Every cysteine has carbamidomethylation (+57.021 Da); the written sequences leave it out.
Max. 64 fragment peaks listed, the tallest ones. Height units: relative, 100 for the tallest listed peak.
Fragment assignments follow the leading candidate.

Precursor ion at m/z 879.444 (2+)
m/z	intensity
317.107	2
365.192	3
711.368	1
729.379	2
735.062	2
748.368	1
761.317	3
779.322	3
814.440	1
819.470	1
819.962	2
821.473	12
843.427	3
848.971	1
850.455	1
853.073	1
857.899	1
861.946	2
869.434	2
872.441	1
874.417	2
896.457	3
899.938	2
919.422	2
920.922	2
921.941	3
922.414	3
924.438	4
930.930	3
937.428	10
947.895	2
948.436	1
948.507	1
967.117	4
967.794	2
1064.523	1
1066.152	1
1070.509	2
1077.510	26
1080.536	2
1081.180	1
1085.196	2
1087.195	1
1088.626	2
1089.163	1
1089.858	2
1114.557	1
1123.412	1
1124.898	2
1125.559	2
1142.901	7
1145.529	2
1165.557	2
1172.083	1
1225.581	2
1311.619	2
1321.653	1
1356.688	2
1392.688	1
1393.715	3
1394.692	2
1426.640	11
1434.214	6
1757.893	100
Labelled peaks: 365.192: b3; 821.473: b7; 919.422: y10-H2O; 937.428: y10; 1088.626: b10; 1165.557: y12-H2O; 1393.715: y14; 1757.893: prec
Sequence: NHIPIFVPGITDGSFGS
Probability correct: 60%
Not ruled out: another sequence or form (40%)

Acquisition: The biological source of the sample is Cuniculiplasma divulgatum. Cells bead-beaten in ammonium bicarbonate with protease inhibitors; RapiGest denaturation, DTT/iodoacetamide, overnight trypsin digestion; glycophosphorylase B standard spiked; nanoACQUITY UPLC with SYNAPT G2-Si label-free quantification. Experimental condition: strain: S5 (JCM 30642T); material: cells; medium: modified DSMZ medium 88. Proteins were subjected to digestion with trypsin.